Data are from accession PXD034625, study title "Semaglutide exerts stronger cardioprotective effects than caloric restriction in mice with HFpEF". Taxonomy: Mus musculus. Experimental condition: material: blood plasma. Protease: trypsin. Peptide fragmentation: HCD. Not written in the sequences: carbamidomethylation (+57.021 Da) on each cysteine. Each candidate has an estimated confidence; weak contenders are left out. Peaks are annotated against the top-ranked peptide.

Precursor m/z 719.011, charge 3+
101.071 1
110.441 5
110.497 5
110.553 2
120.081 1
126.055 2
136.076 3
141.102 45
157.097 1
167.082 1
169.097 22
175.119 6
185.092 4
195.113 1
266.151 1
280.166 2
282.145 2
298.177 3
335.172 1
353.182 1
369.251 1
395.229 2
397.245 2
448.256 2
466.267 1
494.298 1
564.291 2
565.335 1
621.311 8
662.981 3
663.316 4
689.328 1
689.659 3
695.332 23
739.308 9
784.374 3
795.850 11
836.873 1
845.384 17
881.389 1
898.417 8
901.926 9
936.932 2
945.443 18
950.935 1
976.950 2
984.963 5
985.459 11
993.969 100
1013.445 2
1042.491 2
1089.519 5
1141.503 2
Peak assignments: y1 +R (175.119); y5 (564.291); y6 +G (621.311); y7 +Y (784.374); y8 +N (898.417); y9 +D (1013.445); y10 +Q (1141.503); y13²⁺ +GQE[+21.9819] (739.308); y14²⁺ +L (795.850); y15²⁺ +V (845.384); y16²⁺ +I (901.926); y17²⁺ +S (945.443); y18²⁺ +P (993.969); y18³⁺ (662.981); y19²⁺ +P (1042.491); y19³⁺ (695.332); b2 +AP (169.097); b3 +P (266.151); b4 +S (353.182); b5 +I (466.267); b6 +V (565.335); y8-NH3 (881.389); y15-NH3²⁺ (836.873); y17-NH3²⁺ (936.932); y18-H2O²⁺ (984.963); y18-NH3²⁺ (985.459); b4-H2O (335.172); b5-H2O (448.256); a2 (141.102); int. PS-CO (157.097); int. PS-H2O (167.082); int. PS (185.092); int. PP (195.113); int. PSI-H2O (280.166); int. PPS (282.145); int. PSI (298.177); int. PPSI (395.229); int. PSIV (397.245); int. PPSIV (494.298); imm Q (101.071); imm F (120.081); imm Y (136.076); y18³⁺ M+1 (663.316)
Best hit: APPSIVLGQEQDNYGGGFQR + a sodium ion in place of a proton (+21.982 Da) (site open)
How sure: probable
Organism: Mus musculus; Neutral mass: 2154.011 Da